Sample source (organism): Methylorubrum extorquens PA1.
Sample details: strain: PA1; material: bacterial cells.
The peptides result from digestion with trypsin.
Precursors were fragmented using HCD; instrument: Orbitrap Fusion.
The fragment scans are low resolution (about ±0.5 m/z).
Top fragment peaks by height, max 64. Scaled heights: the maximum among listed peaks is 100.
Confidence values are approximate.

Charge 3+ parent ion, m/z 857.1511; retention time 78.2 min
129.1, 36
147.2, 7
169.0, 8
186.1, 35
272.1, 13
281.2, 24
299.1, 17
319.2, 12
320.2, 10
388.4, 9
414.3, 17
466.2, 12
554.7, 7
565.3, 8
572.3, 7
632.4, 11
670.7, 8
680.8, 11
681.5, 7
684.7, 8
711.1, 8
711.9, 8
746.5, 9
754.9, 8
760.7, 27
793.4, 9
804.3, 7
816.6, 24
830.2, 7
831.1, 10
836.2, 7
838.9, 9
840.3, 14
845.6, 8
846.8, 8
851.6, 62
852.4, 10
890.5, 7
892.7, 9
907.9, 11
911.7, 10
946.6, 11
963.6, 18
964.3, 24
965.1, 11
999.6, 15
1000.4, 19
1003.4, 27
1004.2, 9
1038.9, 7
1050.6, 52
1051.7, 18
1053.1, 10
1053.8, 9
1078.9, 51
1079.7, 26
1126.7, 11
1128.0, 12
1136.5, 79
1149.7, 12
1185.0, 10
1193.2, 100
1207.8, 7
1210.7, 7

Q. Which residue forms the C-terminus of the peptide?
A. Lysine [K].

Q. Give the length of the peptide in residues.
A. Number of residues: 25.

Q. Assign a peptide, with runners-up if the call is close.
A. GKLDGTAIRVPTPNVSAVDLVFTAK (99%)

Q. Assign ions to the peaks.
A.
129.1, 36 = y1-H2O
147.2, 7 = y1
169.0, 8 = b2-NH3
186.1, 35 = b2
272.1, 13 = unassigned
281.2, 24 = b3-H2O
299.1, 17 = b3
319.2, 12 = y3
320.2, 10 = unassigned
388.4, 9 = unassigned
414.3, 17 = b4
466.2, 12 = y4
554.7, 7 = unassigned
565.3, 8 = y5
572.3, 7 = b6
632.4, 11 = y12++
670.7, 8 = unassigned
680.8, 11 = y13++
681.5, 7 = unassigned
684.7, 8 = unassigned
711.1, 8 = b14++
711.9, 8 = unassigned
746.5, 9 = unassigned
754.9, 8 = unassigned
760.7, 27 = b15++
793.4, 9 = y7
804.3, 7 = unassigned
816.6, 24 = unassigned
830.2, 7 = unassigned
831.1, 10 = unassigned
836.2, 7 = unassigned
838.9, 9 = unassigned
840.3, 14 = unassigned
845.6, 8 = unassigned
846.8, 8 = unassigned
851.6, 62 = unassigned
852.4, 10 = unassigned
890.5, 7 = unassigned
892.7, 9 = y8
907.9, 11 = y17++
911.7, 10 = unassigned
946.6, 11 = b19++ or y9-NH3
963.6, 18 = y9
964.3, 24 = y18++
965.1, 11 = unassigned
999.6, 15 = y19++
1000.4, 19 = unassigned
1003.4, 27 = b20++
1004.2, 9 = unassigned
1038.9, 7 = unassigned
1050.6, 52 = y10
1051.7, 18 = y10 isotope
1053.1, 10 = unassigned
1053.8, 9 = unassigned
1078.9, 51 = y21++
1079.7, 26 = unassigned
1126.7, 11 = unassigned
1128.0, 12 = unassigned
1136.5, 79 = y22++
1149.7, 12 = y11
1185.0, 10 = unassigned
1193.2, 100 = unassigned
1207.8, 7 = unassigned
1210.7, 7 = unassigned

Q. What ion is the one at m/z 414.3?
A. m/z 414.3 corresponds to b4, i.e. the first 4 residues (GKLD), charge 1+.

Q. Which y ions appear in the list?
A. y1, y3, y4, y5, y7, y8, y9, y10, y11, y12, y13, y17, y18, y19, y21 and y22.

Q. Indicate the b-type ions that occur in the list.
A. b2, b3, b4, b6, b14, b15 and b20.

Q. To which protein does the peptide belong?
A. Glyceraldehyde-3-phosphate dehydrogenase (gapA, A0A1P8QU99), residues 226 to 250 (shared; other genes: 1).